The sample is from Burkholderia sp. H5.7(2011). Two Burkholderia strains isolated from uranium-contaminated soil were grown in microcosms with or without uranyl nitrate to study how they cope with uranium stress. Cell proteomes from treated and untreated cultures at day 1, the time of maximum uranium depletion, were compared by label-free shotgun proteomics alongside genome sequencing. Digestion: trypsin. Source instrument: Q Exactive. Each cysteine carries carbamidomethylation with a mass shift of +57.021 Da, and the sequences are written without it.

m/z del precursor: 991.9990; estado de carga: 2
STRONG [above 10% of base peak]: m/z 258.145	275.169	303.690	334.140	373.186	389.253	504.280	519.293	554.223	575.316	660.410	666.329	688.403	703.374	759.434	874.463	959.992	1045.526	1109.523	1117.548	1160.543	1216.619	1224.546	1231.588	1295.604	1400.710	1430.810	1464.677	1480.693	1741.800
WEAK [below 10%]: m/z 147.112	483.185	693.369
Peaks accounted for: 147.112: y1 +K, 275.169: y2 +Q, 519.293: y4 +PF, 666.329: y5 +M[Oxidation], 1109.523: y10, 1224.546: y11 +D, 1295.604: y12 +A, 1741.800: y16, 389.253: b3 +KLF, 504.280: b4 +D, 575.316: b5 +A, 688.403: b6 +L, 759.434: b7 +A, 874.463: b8 +D, 1117.548: b11 +GGE, 1216.619: b12 +V, 1464.677: b14 +TM[Oxidation], 258.145: y2-NH3, 703.374: y6-CH4SO, 1045.526: y10-CH4SO, 1231.588: y12-CH4SO, 660.410: a6, 959.992: precursor-CH4SO++, 334.140: internal-FDA, 373.186: internal-PFQ
Peptide: KLFDALADGGEVTM[Oxidation]PFQK
Estimated confidence: 99%
Modifications: oxidation on M14; Chemical formula: C89H139N21O28S; Intensity explained: 79%; Bond coverage: 13 of 17; Neutral mass: 1981.983 Da; Order not shown by the fragments: K1-L2, G9-E11, P15-F16